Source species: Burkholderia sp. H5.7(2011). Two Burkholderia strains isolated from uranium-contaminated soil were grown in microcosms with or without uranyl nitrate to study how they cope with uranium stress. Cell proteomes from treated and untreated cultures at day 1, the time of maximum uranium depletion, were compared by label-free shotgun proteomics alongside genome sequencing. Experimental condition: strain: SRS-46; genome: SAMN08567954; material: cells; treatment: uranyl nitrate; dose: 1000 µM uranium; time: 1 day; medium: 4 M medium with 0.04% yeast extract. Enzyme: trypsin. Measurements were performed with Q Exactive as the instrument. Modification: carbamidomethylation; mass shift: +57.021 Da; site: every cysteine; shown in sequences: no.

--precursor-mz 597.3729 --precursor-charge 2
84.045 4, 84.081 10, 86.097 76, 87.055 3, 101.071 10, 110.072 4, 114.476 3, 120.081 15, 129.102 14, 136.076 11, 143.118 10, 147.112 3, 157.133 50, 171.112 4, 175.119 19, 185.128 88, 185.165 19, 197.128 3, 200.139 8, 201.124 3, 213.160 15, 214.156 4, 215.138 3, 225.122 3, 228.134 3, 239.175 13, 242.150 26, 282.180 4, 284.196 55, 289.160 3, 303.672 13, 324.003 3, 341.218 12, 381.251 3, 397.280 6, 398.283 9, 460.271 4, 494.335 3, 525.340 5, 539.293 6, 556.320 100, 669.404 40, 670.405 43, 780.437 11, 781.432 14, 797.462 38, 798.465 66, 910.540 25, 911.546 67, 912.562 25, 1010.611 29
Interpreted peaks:
| m/z | ion |
|---|---|
| 175.12 | y1 |
| 289.16 | y2 |
| 556.32 | y5 |
| 669.40 | y6 |
| 797.46 | y7 |
| 910.54 | y8 |
| 185.13 | b2 |
| 284.20 | b3 |
| 397.28 | b4 |
| 525.34 | b5 |
| 539.29 | y5-17 |
| 780.44 | y7-17 |
| 157.13 | a2 |
| 143.12 | internal GL-28 |
| 171.11 | internal GL |
| 185.17 | internal LV-28 |
| 200.14 | internal LN-28 |
| 213.16 | internal LV |
| 214.16 | internal LQ-28 |
| 228.13 | internal LN |
| 242.15 | internal LQ |
| 341.22 | internal VLQ |
| 381.25 | internal LPGL |
| 84.05 | imm. Q-17 |
| 86.10 | imm. L/I |
| 87.06 | imm. N |
| 101.07 | imm. Q |
Peptide: ALVLQLPGLNR
Probability: 0.99
PTMs: none; Chemical formula: C54H96N16O14; Theoretical neutral mass: 1192.7292 Da; Intensity explained: 64%; Backbone bonds with an ion: 7 of 10; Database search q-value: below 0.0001; Order taken from the database: A1-L2, P7-L9